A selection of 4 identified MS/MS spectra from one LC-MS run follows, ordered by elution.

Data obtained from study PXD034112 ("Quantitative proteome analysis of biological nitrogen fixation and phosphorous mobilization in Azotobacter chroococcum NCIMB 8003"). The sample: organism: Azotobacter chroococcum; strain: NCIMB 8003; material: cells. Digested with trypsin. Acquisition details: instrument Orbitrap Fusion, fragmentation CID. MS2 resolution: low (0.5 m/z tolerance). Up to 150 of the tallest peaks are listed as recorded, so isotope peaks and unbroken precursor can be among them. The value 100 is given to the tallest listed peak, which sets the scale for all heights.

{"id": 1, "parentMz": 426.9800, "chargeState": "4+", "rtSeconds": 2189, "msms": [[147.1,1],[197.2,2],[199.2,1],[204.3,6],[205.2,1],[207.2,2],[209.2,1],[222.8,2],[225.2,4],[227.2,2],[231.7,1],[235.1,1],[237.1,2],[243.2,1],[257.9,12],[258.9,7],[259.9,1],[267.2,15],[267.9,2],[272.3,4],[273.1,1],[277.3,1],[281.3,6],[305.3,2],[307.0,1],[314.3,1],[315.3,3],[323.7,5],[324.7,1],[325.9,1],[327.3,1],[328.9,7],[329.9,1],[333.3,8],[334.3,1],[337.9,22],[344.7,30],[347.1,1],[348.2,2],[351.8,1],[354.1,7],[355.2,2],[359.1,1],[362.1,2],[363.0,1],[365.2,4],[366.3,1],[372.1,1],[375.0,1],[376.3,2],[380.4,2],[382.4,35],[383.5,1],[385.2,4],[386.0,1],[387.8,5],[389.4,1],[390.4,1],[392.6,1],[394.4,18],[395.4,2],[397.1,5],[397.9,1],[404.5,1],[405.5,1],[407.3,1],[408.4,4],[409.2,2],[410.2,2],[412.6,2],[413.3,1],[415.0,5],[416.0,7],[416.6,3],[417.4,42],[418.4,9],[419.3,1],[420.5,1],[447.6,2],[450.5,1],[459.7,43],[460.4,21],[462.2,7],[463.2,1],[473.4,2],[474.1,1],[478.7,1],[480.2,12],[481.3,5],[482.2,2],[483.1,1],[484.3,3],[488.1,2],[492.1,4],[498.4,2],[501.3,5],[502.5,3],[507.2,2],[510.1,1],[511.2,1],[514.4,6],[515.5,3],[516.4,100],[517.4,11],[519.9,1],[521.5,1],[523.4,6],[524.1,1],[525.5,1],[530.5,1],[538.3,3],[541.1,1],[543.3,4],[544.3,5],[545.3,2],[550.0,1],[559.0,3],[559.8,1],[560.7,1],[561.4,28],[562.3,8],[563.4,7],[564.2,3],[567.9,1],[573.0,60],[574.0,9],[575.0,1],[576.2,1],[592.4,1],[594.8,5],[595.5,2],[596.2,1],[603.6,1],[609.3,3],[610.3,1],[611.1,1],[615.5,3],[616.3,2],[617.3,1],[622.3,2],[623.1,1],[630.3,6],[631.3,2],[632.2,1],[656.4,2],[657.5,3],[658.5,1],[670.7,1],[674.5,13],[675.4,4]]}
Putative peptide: QHVPVLISEDM[+15.9949]VGHK, probability 99%
Fragment matches: [(459.7, "y8^2"), (516.4, "y9^2"), (344.7, "y9^3"), (573.0, "y10^2"), (382.4, "y10^3"), (365.2, "b3"), (561.4, "b5"), (674.5, "b6"), (337.9, "b6^2"), (394.4, "b7^2"), (267.2, "y2-NH3"), (366.3, "b3 iso1"), (562.3, "b5 iso1"), (675.4, "b6 iso1")]

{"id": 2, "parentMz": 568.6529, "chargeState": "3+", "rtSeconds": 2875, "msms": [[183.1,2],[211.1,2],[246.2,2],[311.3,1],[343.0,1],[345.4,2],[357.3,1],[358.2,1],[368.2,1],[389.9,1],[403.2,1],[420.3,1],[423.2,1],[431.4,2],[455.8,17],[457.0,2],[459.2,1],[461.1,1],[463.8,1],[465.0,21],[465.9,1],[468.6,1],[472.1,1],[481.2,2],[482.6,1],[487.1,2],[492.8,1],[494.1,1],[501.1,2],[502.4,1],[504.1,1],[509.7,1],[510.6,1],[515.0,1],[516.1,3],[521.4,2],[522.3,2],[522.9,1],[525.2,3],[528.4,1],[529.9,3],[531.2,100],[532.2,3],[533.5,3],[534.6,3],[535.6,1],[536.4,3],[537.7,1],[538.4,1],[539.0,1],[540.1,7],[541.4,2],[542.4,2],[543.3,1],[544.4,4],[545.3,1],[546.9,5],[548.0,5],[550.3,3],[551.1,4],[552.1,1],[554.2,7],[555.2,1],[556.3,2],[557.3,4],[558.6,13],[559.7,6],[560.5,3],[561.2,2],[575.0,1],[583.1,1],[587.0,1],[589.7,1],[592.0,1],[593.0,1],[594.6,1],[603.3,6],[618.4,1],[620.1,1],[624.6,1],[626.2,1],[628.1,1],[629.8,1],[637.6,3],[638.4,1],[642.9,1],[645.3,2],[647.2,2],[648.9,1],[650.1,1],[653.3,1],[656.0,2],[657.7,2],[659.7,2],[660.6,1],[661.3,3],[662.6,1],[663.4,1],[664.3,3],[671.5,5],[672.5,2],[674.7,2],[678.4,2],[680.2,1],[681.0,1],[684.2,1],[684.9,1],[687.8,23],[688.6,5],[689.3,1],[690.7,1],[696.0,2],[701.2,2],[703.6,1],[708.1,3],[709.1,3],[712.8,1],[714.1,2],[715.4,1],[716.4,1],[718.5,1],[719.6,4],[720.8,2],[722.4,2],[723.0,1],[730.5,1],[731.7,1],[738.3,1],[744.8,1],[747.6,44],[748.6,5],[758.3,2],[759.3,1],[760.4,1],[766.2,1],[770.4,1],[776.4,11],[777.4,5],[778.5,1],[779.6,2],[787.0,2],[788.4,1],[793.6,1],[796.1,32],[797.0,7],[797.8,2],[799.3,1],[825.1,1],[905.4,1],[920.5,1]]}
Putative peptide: LPGYTEDEKVNIVVK, probability 99%
Fragment matches: [(345.4, "y3"), (671.5, "y6"), (465.0, "y8^2"), (637.6, "y11^2"), (747.6, "y13^2"), (796.1, "y14^2"), (531.2, "y14^3"), (211.1, "b2"), (431.4, "b4"), (661.3, "b6"), (776.4, "b7"), (779.6, "b14^2"), (455.8, "y8-H2O^2"), (672.5, "y6 iso1"), (777.4, "b7 iso1")]

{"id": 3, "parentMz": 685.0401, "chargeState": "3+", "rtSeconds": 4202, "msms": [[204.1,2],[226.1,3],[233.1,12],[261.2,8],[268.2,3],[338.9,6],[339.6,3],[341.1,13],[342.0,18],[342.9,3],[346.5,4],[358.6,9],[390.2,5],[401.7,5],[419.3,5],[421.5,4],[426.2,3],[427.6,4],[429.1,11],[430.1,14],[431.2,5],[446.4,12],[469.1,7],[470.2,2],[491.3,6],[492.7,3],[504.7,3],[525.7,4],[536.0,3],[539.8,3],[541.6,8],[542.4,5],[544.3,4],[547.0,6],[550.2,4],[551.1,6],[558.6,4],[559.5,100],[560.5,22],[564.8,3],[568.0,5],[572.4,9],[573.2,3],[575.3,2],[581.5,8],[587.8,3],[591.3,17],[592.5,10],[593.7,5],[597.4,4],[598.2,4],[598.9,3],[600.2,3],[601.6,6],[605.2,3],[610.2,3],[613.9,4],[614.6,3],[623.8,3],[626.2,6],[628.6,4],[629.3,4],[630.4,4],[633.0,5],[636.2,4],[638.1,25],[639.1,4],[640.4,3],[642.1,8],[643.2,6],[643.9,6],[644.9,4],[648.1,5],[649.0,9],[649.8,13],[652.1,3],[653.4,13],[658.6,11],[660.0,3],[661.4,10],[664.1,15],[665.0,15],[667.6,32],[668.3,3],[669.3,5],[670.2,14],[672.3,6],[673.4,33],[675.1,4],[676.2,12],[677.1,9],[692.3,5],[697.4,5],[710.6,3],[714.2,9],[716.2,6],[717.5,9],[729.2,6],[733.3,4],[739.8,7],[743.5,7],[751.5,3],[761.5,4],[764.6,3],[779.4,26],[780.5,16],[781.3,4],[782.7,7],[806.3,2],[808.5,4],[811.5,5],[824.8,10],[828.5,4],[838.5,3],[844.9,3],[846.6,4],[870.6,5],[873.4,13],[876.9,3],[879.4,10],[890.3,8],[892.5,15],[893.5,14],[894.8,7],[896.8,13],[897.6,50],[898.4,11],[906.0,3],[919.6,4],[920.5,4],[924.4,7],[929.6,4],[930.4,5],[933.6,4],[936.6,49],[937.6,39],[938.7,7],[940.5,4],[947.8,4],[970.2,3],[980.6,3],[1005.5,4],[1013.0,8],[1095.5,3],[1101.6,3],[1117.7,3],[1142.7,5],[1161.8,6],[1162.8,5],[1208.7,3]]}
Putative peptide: FITEKFGIPQISTGDMLR, probability 99%
Fragment matches: [(419.3, "y3"), (591.3, "y5"), (692.3, "y6"), (779.4, "y7"), (892.5, "y8"), (1117.7, "y10"), (559.5, "y10^2"), (261.2, "b2"), (491.3, "b4"), (936.6, "b8"), (638.1, "b11^2"), (572.4, "b10-H2O^2"), (233.1, "a2"), (780.5, "y7 iso1")]

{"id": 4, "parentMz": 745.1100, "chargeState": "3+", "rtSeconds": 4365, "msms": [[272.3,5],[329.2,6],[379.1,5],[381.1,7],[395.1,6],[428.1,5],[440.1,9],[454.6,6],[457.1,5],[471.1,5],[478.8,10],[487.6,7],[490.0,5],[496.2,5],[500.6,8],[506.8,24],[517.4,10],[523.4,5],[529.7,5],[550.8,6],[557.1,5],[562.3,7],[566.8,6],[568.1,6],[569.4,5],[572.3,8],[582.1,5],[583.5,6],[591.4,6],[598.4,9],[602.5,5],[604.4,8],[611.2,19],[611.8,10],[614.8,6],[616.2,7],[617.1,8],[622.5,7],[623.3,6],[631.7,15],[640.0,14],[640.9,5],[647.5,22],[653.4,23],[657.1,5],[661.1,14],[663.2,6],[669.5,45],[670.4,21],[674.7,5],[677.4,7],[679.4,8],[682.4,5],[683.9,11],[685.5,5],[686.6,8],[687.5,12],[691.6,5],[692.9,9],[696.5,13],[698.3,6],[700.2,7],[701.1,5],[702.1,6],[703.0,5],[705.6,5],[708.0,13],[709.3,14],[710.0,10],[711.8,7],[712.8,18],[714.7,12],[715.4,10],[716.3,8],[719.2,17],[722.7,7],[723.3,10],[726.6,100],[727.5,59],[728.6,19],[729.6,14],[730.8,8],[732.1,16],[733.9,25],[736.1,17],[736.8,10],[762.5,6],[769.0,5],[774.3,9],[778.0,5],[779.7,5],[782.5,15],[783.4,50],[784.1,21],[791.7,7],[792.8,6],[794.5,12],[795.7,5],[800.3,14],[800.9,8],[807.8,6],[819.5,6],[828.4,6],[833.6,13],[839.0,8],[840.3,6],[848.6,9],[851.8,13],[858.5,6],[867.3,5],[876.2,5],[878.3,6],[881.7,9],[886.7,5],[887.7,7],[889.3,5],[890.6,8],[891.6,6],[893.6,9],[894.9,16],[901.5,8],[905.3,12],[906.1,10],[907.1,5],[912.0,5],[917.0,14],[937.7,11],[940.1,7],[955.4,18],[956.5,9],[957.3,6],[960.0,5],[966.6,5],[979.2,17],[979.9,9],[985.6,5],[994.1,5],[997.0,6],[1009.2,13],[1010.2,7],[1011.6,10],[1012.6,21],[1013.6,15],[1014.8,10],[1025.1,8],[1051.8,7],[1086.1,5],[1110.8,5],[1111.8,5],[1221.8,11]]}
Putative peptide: SKQILVLPGDGIGPEIVAEAVK, probability 98%
Fragment matches: [(517.4, "y5"), (858.5, "y8"), (1012.6, "y10"), (726.6, "y15^2"), (783.4, "y16^2"), (669.5, "b6"), (782.5, "b7"), (1221.8, "b12"), (640.0, "b13^2"), (894.9, "b18^2"), (598.4, "y6-H2O"), (670.4, "b6 iso1"), (1013.6, "y10 iso1")]